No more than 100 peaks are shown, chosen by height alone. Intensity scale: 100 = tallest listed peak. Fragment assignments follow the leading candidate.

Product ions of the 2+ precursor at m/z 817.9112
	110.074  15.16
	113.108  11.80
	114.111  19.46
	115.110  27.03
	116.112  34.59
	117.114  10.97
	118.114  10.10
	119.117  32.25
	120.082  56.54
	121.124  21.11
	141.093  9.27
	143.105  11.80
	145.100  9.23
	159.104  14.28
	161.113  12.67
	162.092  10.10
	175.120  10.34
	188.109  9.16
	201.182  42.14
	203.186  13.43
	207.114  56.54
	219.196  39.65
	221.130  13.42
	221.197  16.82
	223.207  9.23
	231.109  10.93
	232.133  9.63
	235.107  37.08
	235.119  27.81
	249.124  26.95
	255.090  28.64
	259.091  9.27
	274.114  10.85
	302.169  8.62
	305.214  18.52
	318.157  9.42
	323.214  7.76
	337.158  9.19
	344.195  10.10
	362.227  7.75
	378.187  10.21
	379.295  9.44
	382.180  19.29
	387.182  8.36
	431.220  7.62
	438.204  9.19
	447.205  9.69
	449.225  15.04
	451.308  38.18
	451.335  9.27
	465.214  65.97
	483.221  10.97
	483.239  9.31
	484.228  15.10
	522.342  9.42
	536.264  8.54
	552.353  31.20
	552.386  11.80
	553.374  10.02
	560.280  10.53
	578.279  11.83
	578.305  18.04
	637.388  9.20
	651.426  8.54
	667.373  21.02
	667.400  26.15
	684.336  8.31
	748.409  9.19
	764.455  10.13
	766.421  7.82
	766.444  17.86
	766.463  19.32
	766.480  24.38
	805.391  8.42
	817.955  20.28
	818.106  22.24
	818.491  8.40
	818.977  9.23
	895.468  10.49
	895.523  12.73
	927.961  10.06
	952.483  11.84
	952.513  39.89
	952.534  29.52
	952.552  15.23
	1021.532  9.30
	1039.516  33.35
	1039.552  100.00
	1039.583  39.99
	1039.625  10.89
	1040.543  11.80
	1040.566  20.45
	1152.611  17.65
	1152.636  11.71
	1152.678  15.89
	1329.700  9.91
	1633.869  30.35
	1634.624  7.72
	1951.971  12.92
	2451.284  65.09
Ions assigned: 113.11 [reporter], 114.11 [reporter], 115.11 [reporter], 116.11 [reporter], 117.11 [reporter], 118.11 [reporter], 119.12 [reporter], 207.11 [a2], 235.11 [b2], 302.17 [int(TIS)], 305.21 [tag ion], 382.18 [b3], 387.18 [int(ISGE)], 451.31 [y1], 465.21 [b4-H2O], 483.22 [b4], 552.35 [y2], 578.31 [b5-H2O], 667.40 [y3], 766.46 [y4], 895.52 [y5], 952.53 [y6], 1021.53 [y7-H2O], 1039.55 [y7], 1040.54 [y7 M+1], 1152.64 [y8]
Likeliest peptide: SFFTISGEVDTK(+304.21) - 0.99
Elemental formula: C67[13C]7H115N16[15N]O24
Theoretical neutral mass: 1633.8506 Da
Error: -26.1 ppm
Share of listed intensity explained: 37%
Backbone bonds with an ion: 10 of 11
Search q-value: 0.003
Order not fixed by the main ion series: S1-F2

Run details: This sample is of Arachis hypogaea origin. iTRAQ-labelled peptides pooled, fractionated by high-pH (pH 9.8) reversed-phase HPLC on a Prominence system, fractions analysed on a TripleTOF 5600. The peptides come from proteins digested with trypsin. The measurements were made on TripleTOF 5600.